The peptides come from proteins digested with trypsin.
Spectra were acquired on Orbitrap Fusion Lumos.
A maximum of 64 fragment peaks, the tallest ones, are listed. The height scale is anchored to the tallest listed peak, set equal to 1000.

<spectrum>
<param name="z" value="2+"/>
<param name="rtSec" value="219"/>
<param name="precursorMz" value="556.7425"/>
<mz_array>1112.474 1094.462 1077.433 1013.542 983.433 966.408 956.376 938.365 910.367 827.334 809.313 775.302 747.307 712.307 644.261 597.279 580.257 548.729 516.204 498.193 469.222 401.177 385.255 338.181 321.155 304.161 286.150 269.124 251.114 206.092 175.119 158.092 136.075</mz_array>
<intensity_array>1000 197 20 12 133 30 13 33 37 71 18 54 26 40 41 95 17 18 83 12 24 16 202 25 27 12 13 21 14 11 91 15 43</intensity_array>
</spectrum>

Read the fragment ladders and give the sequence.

Precursor m/z = 556.7425, charge = 2+, neutral mass = 1111.470 Da.

y series from the C-terminal end, starting value H2O + H+ (19.018):
y1 175.119: +156.101 = R
y2 338.181: +163.062 = Y
y3 469.222: +131.041 = M
y4 597.279: +128.057 = Q
y5 712.307: +115.028 = D
y6 827.334: +115.027 = D
y7 983.433: +156.099 = R
The gap from the last y ion to the whole peptide (MH+) is 129.04, which corresponds to E

b ladder, read from the N-terminal end, beginning with a proton (1.007):
b2 286.150: +285.143 = possibly E + R, or V + W (order not shown)
b3 401.177: +115.027 = D
b4 516.204: +115.027 = D
b5 644.261: +128.057 = Q
b6 775.302: +131.041 = M
b7 938.365: +163.063 = Y
Subtracting water and the last b ion from MH+: 156.10 = R

Matched peptide: ERDDQMYR. Calculated mass: 1111.472 Da.

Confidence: very high, 99%
Peaks accounted for: immonium Y 136.08, y1-NH3 158.09, y1 175.12, b2-NH3 269.12, b2 286.15, y2-NH3 321.16, y2 338.18, b3 401.18, y3 469.22, b4-H2O 498.19, b4 516.20, y4-NH3 580.26, y4 597.28, b5 644.26, y5 712.31, a6 747.31, b6 775.30, y6 827.33, a7 910.37, b7 938.37, y7-NH3 966.41, y7 983.43, precursor 1112.47